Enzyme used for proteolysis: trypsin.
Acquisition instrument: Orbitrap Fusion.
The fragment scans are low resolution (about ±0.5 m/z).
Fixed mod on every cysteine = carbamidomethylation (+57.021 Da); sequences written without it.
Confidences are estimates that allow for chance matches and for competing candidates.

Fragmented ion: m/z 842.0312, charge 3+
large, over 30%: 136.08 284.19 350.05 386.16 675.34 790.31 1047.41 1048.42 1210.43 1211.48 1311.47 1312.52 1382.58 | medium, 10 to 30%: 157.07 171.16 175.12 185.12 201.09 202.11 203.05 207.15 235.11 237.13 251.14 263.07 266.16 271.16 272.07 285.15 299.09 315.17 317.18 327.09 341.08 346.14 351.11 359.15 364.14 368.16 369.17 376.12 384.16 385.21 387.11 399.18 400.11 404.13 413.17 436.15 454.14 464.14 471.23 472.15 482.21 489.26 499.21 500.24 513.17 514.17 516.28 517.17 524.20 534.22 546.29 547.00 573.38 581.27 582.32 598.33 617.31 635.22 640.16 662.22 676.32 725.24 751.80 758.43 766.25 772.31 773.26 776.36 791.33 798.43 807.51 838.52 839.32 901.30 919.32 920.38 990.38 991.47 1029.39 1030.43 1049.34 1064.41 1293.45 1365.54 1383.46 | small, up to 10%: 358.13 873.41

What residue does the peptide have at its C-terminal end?
Lysine (K).

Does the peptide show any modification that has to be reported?
No.

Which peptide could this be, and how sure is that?
SDNSLYSFDLATYGAEDEFDHK
Confidence: firm, 99%

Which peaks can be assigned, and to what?
m/z 1047.41: y9
m/z 1382.58: y12
m/z 1210.43: y10
m/z 1048.42: y9 M+1
m/z 1311.47: y11
m/z 136.08: immonium Y
m/z 1312.52: y11 M+1
m/z 386.16: b4-H2O
m/z 284.19: y2
m/z 1211.48: y10 M+1
m/z 790.31: y6
m/z 675.34: y5
m/z 919.32: y7
m/z 404.13: b4
m/z 317.18: b3
m/z 1383.46: y12 M+1
m/z 546.29: y4
m/z 175.12: a2
m/z 266.16: y2-H2O
m/z 773.26: y6-NH3
m/z 1029.39: b9
m/z 990.38: y8
m/z 203.05: b2
m/z 376.12: a4
m/z 299.09: b3-H2O
m/z 517.17: b5
m/z 920.38: y7 M+1
m/z 791.33: y6 M+1
m/z 991.47: y8 M+1
m/z 772.31: y6-H2O
m/z 676.32: y5 M+1
m/z 524.20: y9++
m/z 489.26: a5
m/z 662.22: b6-H2O
m/z 399.18: y3

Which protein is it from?
Argininosuccinate synthase (argG, Q117P0), residues 357 to 378.